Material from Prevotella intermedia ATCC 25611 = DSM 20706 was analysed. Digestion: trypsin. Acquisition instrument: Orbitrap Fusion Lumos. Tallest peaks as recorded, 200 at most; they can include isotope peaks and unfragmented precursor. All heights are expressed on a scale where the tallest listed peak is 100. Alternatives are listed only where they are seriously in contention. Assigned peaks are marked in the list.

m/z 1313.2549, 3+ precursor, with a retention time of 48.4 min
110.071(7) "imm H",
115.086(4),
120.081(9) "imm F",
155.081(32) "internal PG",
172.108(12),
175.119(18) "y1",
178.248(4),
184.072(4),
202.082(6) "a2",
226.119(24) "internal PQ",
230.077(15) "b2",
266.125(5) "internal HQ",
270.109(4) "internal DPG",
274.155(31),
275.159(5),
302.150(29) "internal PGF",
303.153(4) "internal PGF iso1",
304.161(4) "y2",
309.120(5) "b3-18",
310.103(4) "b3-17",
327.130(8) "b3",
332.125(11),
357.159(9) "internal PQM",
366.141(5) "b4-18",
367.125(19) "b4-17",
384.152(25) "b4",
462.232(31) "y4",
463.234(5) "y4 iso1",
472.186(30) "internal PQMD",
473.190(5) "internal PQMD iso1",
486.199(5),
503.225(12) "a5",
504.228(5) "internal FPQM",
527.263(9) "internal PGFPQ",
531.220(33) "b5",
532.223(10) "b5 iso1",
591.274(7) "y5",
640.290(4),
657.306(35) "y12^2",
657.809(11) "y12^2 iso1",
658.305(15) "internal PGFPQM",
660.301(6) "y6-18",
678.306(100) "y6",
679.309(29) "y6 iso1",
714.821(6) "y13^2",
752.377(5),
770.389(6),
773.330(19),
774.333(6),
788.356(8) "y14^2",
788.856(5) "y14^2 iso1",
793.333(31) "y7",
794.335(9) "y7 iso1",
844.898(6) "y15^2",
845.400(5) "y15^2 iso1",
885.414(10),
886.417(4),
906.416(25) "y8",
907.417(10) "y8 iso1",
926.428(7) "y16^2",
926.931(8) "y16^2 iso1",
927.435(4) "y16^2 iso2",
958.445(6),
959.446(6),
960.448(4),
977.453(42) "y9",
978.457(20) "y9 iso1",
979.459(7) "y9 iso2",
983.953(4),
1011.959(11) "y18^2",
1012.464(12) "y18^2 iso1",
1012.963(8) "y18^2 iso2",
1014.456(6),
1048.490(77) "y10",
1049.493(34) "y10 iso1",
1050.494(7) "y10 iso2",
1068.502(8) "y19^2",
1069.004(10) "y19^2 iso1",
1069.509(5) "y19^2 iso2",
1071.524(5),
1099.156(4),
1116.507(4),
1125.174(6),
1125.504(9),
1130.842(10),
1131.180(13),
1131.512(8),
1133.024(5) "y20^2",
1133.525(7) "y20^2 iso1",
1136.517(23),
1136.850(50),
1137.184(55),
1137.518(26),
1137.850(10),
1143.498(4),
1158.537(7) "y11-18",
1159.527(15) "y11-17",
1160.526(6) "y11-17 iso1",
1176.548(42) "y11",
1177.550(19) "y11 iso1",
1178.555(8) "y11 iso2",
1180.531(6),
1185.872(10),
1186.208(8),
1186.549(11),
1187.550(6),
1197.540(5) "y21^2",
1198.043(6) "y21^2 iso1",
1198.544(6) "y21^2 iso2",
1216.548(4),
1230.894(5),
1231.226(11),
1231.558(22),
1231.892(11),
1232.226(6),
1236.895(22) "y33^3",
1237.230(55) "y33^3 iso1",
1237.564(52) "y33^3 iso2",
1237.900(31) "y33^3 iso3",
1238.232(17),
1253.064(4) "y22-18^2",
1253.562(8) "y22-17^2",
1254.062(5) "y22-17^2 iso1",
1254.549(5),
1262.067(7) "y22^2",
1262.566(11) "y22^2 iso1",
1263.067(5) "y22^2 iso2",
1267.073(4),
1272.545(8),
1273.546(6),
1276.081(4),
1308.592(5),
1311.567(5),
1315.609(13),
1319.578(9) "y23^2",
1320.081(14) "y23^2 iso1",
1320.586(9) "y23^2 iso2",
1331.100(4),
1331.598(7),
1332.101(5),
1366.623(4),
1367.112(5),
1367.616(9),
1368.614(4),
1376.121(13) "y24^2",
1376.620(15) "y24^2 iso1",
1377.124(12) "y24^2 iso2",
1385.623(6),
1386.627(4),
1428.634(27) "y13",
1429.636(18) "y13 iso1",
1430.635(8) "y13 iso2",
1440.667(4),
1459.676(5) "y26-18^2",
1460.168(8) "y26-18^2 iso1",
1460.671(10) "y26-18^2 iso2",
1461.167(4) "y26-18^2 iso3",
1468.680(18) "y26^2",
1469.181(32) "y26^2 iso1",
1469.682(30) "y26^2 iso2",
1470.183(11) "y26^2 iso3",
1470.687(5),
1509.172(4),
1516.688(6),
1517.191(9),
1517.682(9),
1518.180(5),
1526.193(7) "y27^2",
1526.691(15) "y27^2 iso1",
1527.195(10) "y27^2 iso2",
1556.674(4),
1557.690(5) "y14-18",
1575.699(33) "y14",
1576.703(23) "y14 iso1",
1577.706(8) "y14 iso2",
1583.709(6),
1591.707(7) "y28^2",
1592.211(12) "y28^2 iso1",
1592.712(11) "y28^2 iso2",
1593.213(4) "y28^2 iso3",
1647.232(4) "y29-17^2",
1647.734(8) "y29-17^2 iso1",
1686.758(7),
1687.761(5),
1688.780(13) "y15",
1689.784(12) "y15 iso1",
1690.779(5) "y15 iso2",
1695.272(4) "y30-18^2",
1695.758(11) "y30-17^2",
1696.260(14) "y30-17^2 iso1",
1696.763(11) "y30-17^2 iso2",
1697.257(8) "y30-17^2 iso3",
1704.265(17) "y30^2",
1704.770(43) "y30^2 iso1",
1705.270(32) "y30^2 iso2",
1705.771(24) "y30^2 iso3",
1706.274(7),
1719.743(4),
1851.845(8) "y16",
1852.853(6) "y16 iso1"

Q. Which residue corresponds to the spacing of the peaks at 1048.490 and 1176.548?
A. The gap equals 128.058 and corresponds to glutamine (Q), which has a residue mass of 128.059.

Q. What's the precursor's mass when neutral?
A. It comes to 3936.743 Da, via (m/z − 1.00728) × 3.

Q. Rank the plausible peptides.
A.
1. NDPGFPQMDGKLDEEELGNYLFDHQAALDSEGTER (prob. 99%)